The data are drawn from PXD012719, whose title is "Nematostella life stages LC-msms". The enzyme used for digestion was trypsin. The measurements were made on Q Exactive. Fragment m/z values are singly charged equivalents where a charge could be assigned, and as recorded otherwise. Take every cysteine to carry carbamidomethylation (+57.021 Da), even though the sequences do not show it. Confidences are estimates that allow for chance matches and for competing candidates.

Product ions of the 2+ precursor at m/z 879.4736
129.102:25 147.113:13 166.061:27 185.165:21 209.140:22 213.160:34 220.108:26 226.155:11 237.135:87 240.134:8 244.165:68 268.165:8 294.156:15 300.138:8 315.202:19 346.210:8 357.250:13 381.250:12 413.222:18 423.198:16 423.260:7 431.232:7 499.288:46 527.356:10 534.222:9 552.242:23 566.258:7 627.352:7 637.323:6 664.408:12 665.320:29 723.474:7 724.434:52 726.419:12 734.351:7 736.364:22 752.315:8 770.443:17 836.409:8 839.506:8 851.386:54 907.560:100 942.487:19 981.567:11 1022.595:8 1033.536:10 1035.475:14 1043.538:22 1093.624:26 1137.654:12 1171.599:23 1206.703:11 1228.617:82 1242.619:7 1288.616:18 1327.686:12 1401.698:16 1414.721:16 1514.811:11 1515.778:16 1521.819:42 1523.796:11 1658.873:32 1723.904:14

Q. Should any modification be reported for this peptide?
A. No modifications to list.

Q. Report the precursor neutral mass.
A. 1756.933 Da; that is (m/z − 1.00728) times 2.

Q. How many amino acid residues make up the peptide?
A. 17 residues.

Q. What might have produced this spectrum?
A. VHGEEIADPSPVGLLPK [firm]

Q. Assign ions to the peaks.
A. 147.113 y1+, 244.165 y2+, 357.250 y3+, 527.356 y5+, 723.474 y7+, 907.560 y9+, 1022.595 y10+, 1093.624 y11+, 1206.703 y12+, 1521.819 y15+, 1658.873 y16+, 237.135 b2+, 294.156 b3+, 423.198 b4+, 552.242 b5+, 665.320 b6+, 736.364 b7+, 851.386 b8+, 1035.475 b10+, 1288.616 b13+, 1401.698 b14+, 129.102 y1-H2O+, 226.155 y2-H2O+, 534.222 b5-H2O+, 209.140 a2+, 381.250 internal GLLP